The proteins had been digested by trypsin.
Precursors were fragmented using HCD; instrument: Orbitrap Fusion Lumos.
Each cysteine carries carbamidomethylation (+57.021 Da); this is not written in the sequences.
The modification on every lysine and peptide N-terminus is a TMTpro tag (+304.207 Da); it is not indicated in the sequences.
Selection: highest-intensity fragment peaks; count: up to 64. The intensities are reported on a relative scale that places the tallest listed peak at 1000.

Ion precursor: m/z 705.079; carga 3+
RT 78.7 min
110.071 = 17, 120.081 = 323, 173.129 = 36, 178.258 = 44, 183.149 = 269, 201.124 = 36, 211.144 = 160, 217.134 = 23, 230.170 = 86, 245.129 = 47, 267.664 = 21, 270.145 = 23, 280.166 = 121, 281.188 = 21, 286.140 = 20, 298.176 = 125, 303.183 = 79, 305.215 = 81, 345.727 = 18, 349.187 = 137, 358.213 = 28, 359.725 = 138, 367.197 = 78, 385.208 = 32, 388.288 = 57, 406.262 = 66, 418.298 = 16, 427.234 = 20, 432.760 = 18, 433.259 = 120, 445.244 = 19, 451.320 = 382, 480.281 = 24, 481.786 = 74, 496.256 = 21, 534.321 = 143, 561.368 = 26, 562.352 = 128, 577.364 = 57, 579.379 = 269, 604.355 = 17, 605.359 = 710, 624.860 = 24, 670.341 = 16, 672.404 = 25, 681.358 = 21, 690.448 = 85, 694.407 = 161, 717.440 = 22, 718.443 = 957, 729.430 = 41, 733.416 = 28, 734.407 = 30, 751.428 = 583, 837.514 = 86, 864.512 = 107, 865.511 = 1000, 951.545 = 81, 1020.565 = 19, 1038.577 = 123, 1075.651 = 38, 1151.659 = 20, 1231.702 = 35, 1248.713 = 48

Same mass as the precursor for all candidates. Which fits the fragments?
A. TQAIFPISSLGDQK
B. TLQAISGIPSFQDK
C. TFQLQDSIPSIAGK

Option: A; peptide: TQAIFPISSLGDQK.

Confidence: 0.99
Ion assignments: immonium F 120.081, int IS-28 173.129, int PI-28 183.149, int IS 201.124, int PI 211.144, int FP-28 217.134, int FP 245.129, int PIS-18 280.166, int LGD 286.140, int PIS 298.176, intact tag 305.215, int IFP 358.213, int PISS 385.208, b1 406.262, y5^2 432.760, int FPIS 445.244, y1 451.320, b2 534.321, y2-18 561.368, y2-17 562.352, a3 577.364, y2 579.379, b3 605.359, y9^2 624.860, a4 690.448, y3 694.407, b4 718.443, y4-18 733.416, y4-17 734.407, y4 751.428, a5 837.514, y5 864.512, b5 865.511, y6 951.545, y7-18 1020.565, y7 1038.577, b7 1075.651, y8 1151.659, b9-18 1231.702, y9 1248.713